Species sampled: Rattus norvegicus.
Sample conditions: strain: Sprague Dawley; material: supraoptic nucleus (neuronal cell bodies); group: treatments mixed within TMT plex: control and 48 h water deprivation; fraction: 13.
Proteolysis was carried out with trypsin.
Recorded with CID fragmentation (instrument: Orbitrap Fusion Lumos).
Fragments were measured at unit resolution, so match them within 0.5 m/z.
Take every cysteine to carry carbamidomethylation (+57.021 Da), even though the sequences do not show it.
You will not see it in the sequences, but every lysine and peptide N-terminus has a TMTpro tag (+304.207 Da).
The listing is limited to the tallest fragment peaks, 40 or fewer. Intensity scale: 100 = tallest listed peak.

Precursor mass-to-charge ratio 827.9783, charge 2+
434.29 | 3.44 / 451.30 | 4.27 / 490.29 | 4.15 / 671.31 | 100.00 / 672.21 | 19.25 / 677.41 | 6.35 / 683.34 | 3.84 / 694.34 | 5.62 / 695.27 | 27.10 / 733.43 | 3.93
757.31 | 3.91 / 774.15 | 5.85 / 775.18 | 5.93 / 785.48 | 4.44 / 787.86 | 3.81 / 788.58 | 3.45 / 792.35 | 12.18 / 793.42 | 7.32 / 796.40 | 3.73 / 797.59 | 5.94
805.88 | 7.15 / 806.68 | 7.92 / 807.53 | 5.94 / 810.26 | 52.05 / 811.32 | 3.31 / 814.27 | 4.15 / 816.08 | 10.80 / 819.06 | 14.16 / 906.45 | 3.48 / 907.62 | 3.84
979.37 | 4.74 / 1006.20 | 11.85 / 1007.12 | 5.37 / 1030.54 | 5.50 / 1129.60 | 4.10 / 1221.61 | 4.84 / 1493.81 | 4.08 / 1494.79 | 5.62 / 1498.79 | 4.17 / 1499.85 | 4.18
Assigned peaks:
1221.61,y10
434.29,b1
694.34,b3
1030.54,b6-H2O
819.06,parent-H2O²⁺
Proposed peptide: EFLIQIFSTPR (0.90)
Mods: only the fixed ones | Chemical formula: C72[13C]7H124N16[15N]2O20 | Share of listed intensity explained: 8% | Bond coverage: 2 of 10 | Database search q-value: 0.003 | Protein match: Ribosome biogenesis protein BRX1 homolog (Brix1, Q4QQT6) | Position in protein: 182-192 | Organism: Rattus norvegicus